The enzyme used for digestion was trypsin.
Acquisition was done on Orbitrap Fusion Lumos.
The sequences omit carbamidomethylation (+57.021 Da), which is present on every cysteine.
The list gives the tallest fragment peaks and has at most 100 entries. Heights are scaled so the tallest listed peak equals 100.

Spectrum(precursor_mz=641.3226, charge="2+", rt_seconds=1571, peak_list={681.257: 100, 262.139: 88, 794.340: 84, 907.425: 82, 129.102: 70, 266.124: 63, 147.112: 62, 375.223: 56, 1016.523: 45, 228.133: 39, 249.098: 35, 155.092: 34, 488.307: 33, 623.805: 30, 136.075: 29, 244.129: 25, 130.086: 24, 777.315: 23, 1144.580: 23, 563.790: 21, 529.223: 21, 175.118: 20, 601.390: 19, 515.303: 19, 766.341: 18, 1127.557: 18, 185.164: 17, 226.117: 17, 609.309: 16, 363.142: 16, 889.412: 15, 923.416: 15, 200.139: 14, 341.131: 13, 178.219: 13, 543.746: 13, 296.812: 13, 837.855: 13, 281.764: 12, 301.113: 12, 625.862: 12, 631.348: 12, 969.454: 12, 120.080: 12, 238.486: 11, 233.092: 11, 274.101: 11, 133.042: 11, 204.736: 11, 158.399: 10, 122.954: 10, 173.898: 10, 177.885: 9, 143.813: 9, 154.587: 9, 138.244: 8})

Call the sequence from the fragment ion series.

The uncharged mass of the precursor at m/z 641.3226 (2+) is 1280.631 Da.

y series | from C-terminus | start H2O + H+ (19.018):
y1 147.112: +128.094 = K
y2 262.139: +115.027 = D
y3 375.223: +113.084 = L/I
y4 488.307: +113.084 = L/I
y5 601.390: +113.083 = L/I
y? 1016.523: +415.133 = an unread stretch
y? 1144.580: +128.057 = Q
Subtract the last y ion from the whole peptide (MH+): 137.06 = H

Stepping through the b ions from the N-terminus, beginning from a proton (1.007):
b2 266.124: +265.117 = a gap that could be H + Q
b? 681.257: +415.133 = an unread stretch
b? 794.340: +113.083 = L/I
b? 907.425: +113.085 = L/I
Gap between the last b ion and the whole peptide (MH+, less water): 356.20 = an unread stretch

That gives HQ(415.133 Da)LLLDK; these steps do not settle the rest. Each L may be isoleucine.

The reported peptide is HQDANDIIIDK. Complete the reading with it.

415.133 Da is DAND, whose residues add up to 415.134.
Calculated mass 1280.636 Da; observed 1280.631 Da.

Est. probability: 99%
Labelled peaks: 681.257 b6+ | 262.139 y2+ | 794.340 b7+ | 907.425 b8+ | 129.102 y1-H2O+ | 266.124 b2+ | 147.112 y1+ | 375.223 y3+ | 1016.523 y9+ | 249.098 b2-NH3+ | 488.307 y4+ | 244.129 y2-H2O+ | 130.086 y1-NH3+ | 777.315 b7-NH3+ | 1144.580 y10+ | 563.790 y10-H2O++ | 601.390 y5+ | 766.341 a7+ | 1127.557 y10-NH3+ | 363.142 b3-H2O+ | 889.412 b8-H2O+ | 341.131 b6++ | 301.113 int. DAN